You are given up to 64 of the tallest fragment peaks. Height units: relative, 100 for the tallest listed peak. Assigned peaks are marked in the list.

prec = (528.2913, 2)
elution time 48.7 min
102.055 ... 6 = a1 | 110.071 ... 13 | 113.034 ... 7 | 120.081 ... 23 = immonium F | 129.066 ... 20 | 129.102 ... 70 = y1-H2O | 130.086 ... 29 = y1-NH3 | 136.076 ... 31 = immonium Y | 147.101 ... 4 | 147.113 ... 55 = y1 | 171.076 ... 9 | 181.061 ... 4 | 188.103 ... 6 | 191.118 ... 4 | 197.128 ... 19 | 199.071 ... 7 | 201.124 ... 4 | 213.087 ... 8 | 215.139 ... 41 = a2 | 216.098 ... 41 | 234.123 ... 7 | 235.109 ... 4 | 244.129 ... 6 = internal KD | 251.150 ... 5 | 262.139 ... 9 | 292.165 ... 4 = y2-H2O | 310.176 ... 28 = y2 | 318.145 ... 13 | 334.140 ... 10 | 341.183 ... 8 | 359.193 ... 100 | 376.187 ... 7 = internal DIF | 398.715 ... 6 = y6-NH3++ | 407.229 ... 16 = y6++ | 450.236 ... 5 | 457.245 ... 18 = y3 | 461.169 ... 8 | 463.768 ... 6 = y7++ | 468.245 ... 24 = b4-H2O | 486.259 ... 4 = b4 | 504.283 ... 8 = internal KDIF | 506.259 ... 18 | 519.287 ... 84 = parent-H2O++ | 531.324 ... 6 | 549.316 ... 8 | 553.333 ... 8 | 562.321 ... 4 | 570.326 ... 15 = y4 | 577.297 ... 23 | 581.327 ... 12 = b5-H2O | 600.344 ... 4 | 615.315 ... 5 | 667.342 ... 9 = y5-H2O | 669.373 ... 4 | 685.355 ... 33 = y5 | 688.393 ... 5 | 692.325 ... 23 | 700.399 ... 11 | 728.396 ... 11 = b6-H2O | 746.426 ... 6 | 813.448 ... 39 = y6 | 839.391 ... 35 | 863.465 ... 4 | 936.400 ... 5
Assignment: EIKDIFYK (99%)
Calculated mass: 1054.5699 Da; Error: -1.8 ppm; Intensity explained: 55%; Bond coverage: 7 of 7; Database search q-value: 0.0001; Taxon: Homo sapiens; Precursor neutral mass: 1054.568 Da; Stretches of unproven order: none
Probable co-eluting peptide: TNFDAFPDK, charge 2, m/z 527.74; its peaks: 216.098 [b2], 262.139 [y2], 359.193 [y3], 506.259 [y4], 577.297 [y5], 692.325 [y6], 839.391 [y7]

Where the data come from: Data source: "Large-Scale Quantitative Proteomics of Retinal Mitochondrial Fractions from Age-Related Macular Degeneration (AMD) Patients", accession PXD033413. Material from Homo sapiens was analysed. The sample: material: retinal pigment epithelium, organelle-enriched fraction; clinical group: no AMD (Minnesota Grading System stage 1). For digestion, trypsin was used. Instrument for these spectra: Orbitrap Fusion Lumos.